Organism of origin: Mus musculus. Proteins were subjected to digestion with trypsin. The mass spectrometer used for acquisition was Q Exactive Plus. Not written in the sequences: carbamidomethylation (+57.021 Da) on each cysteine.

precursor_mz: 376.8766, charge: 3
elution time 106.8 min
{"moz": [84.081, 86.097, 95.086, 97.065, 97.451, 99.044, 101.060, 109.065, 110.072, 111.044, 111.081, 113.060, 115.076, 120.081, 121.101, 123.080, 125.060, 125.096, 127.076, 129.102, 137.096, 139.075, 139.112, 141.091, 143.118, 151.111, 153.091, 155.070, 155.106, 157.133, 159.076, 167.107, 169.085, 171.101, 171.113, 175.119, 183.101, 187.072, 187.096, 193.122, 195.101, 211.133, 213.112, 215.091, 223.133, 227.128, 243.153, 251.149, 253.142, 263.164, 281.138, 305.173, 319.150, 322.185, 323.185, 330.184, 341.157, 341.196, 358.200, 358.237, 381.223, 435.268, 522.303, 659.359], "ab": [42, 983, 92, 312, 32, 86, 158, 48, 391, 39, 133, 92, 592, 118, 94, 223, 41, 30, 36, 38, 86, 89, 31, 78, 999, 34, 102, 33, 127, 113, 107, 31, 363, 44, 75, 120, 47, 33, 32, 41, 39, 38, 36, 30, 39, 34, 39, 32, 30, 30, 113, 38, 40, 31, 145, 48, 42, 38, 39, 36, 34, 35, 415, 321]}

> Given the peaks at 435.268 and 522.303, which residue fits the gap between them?
Difference 87.035, in line with serine (S) (residue mass 87.032).

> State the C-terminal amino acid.
It is arginine (R).

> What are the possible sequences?
GIDAIHSIFR
P(correct): 99%
Other possibilities: none

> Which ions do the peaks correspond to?
m/z 86.097: immonium L/I
m/z 110.072: immonium H
m/z 120.081: immonium F
m/z 143.118: a2
m/z 159.076: internal DA-CO
m/z 171.113: b2
m/z 175.119: y1
m/z 187.072: internal DA
m/z 251.149: internal IH
m/z 253.142: y4-NH3(2+)
m/z 322.185: y2
m/z 330.184: y5(2+)
m/z 435.268: y3
m/z 522.303: y4
m/z 659.359: y5

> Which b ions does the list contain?
b2.

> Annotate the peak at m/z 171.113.
The ion b2 accounts for m/z 171.113: the first 2 residues (GI), charge 1+.

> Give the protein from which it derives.
Bridge-like lipid transfer protein family member 3B (Bltp3b, A2RSJ4), residues 1038 to 1047.